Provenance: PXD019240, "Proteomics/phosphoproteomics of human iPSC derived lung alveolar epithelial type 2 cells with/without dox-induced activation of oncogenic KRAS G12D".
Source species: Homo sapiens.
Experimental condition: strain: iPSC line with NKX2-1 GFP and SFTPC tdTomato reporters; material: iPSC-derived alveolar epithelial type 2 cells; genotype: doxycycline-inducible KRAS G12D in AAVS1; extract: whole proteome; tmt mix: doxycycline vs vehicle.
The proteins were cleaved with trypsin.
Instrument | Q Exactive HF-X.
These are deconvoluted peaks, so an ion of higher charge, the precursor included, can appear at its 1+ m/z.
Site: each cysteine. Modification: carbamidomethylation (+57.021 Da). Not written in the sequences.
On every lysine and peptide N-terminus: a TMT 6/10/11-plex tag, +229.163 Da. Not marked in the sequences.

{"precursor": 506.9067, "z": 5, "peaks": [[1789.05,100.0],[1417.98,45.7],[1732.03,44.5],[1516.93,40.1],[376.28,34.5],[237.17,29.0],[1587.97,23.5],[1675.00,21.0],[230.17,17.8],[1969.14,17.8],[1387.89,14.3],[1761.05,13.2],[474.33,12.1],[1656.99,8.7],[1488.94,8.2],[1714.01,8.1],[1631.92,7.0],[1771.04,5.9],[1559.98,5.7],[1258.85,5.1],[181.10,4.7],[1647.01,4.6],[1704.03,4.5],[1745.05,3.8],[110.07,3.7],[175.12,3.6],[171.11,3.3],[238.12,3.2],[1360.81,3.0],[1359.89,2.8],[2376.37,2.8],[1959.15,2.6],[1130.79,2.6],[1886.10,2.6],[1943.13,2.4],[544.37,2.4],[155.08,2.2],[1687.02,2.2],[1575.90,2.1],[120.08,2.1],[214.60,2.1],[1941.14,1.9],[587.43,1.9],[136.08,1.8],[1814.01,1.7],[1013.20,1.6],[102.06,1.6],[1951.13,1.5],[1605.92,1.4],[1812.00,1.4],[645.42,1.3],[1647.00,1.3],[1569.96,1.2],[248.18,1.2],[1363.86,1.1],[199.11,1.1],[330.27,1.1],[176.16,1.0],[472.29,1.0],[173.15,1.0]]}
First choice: KVSKQEEASGGPTAPK (99%)
Modified residues: only the fixed ones; Elemental formula: C100[13C]16H196N24[15N]4O33; Precursor mass error: +1.3 ppm; Intensity explained: 79%; Backbone bonds with an ion: 13 of 15; Protein: Vasodilator-stimulated phosphoprotein (VASP, P50552); Protein positions: 237-252; Order taken from the database: V2-K4
Matched peaks: 102.06 [imm. E], 155.08 [GP internal], 171.11 [PT-28 internal], 181.10 [PT-18 internal], 199.11 [PT internal], 230.17 [whole tag], 237.17 [y2^2+], 376.28 [y1], 544.37 [y3], 587.43 [b1], 645.42 [y4], 1130.79 [b4], 1258.85 [b5], 1359.89 [a6], 1387.89 [b6], 1488.94 [a7], 1516.93 [b7], 1559.98 [a8], 1569.96 [b8-18], 1587.97 [b8], 1647.01 [a9], 1656.99 [b9-18], 1675.00 [b9], 1704.03 [a10], 1714.01 [b10-18], 1732.03 [b10], 1761.05 [a11], 1771.04 [b11-18], 1789.05 [b11], 1886.10 [b12], 1969.14 [b13-18]